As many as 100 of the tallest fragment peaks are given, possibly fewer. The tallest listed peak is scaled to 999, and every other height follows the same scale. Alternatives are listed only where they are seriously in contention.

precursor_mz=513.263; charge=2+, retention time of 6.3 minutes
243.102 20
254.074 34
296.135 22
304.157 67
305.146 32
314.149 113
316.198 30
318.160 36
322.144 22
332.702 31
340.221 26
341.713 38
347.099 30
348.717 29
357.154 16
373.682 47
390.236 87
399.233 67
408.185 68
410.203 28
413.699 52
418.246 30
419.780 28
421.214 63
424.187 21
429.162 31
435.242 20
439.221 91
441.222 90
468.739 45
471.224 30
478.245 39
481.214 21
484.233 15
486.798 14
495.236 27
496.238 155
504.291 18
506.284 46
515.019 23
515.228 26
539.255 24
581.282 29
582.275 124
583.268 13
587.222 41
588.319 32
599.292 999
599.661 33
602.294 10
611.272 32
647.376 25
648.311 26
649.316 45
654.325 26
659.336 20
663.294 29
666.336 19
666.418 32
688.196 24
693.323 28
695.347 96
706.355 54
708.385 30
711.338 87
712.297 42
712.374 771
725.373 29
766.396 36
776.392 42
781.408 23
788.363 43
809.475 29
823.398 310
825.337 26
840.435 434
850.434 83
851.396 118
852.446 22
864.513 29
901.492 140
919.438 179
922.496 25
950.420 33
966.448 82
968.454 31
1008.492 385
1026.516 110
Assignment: ANQLSAHER, probability 99%
Modified residues: none | Formula: C41H68N16O15 | Monoisotopic mass: 1024.5050 Da | Bonds covered: 6 of 8 | Measured neutral mass: 1024.511 Da | Specificity: one end was not made by the enzyme
Explained peaks:
ion	m/z
y2	304.157
y3	441.222
y5	599.292
y6	712.374
y7	840.435
b3	314.149
b8	851.396
y3-NH3	424.187
y4-NH3	495.236
y5-H2O	581.282
y6-NH3	695.347
y7-NH3	823.398
y8-H2O²⁺	468.739
b3-H2O	296.135
b4-NH3	410.203

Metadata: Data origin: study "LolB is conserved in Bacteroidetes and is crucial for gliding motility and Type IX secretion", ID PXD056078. The sample is from Flavobacterium johnsoniae. Enzyme: trypsin. Instrument = timsTOF Pro.